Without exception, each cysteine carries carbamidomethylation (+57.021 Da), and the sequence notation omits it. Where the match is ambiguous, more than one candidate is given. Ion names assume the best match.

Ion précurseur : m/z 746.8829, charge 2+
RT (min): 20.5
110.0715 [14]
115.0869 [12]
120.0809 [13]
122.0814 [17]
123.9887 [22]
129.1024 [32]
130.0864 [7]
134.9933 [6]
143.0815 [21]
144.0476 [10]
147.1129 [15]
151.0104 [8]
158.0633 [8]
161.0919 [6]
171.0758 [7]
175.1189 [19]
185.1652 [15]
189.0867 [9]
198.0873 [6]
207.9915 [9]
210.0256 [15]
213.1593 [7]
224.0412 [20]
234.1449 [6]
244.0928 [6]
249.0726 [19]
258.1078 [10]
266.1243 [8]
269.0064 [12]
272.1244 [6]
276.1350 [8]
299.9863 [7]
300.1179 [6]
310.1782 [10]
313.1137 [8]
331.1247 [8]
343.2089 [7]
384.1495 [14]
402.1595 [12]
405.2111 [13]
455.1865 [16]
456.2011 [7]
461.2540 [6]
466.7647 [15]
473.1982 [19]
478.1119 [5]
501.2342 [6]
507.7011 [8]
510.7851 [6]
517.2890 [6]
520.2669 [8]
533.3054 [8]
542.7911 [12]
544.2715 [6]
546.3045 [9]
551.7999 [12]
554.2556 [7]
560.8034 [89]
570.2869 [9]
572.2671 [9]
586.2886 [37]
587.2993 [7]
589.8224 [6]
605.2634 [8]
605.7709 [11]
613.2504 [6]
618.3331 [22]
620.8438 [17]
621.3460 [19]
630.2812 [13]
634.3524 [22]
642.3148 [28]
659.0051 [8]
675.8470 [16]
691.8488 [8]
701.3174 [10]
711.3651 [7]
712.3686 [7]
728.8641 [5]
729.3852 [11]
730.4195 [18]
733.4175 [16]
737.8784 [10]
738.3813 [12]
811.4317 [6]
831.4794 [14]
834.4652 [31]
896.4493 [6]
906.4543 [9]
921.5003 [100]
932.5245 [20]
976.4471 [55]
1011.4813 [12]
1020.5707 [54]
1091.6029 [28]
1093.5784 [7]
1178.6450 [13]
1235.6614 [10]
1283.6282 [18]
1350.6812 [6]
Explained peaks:
y1: 175.1189
y3: 405.2111
y4: 533.3054
y5: 634.3524
y6: 733.4175
y7: 834.4652
y8: 921.5003
y8²⁺: 461.2540
y9: 1020.5707
y9²⁺: 510.7851
y10: 1091.6029
y10²⁺: 546.3045
y11: 1178.6450
y11²⁺: 589.8224
y12: 1235.6614
y12²⁺: 618.3331
y13: 1350.6812
y13²⁺: 675.8470
y14²⁺: 711.3651
b2: 143.0815
b3: 258.1078
b5: 402.1595
b6: 473.1982
b7: 572.2671
b5-H2O: 384.1495
b6-H2O: 455.1865
b7-H2O: 554.2556
a2: 115.0869
a7: 544.2715
precursor-H2O²⁺: 737.8784
precursor-NH3²⁺: 738.3813
ADG internal: 244.0928
ADGS internal: 331.1247
Assignment: AADGSAVSTVTKTER - 99%
PTMs: none; Chemical formula: C60H105N19O25; Calculated monoisotopic mass: 1491.7529 Da; Precursor mass error: -1.1 ppm; Intensity explained: 39%; Backbone bonds with an ion: 13 of 14

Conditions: The origin of the sample is Homo sapiens. Enzyme: trypsin. Fragmentation used: HCD.